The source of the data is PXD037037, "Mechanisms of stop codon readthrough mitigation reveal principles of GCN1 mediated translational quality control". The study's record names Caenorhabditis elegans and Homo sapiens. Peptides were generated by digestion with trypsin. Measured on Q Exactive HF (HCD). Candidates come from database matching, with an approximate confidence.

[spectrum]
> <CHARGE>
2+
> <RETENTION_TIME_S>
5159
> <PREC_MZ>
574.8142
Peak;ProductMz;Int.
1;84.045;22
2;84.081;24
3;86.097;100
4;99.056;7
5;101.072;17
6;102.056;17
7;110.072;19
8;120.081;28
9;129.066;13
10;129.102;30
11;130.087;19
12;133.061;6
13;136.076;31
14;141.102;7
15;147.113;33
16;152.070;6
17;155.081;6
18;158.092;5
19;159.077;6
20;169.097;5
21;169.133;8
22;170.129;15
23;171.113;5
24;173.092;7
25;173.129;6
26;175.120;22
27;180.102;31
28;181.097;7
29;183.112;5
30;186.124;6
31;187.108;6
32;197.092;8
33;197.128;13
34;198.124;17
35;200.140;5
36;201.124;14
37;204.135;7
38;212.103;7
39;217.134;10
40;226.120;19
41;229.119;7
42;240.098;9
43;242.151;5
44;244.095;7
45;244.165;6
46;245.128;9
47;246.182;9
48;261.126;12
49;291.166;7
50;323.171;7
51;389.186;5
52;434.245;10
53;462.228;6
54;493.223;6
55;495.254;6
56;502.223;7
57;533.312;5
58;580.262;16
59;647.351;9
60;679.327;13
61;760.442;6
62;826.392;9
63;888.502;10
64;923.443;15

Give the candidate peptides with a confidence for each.
IM(ox)QINVGMVK - 0.99

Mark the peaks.
147.113 y(1)+ +K, 246.182 y(2)+ +V, 434.245 y(4)+ +GM, 533.312 y(5)+ +V, 647.351 y(6)+ +N, 760.442 y(7)+ +I, 888.502 y(8)+ +Q, 261.126 b(2)+ +IM(ox), 389.186 b(3)+ +Q, 129.102 y(1)-H2O+, 130.087 y(1)-NH3+, 197.128 b(2)-CH4SO+, 84.045 imm. Q-NH3, 84.081 imm. K-NH3, 86.097 imm. L/I, 101.072 imm. Q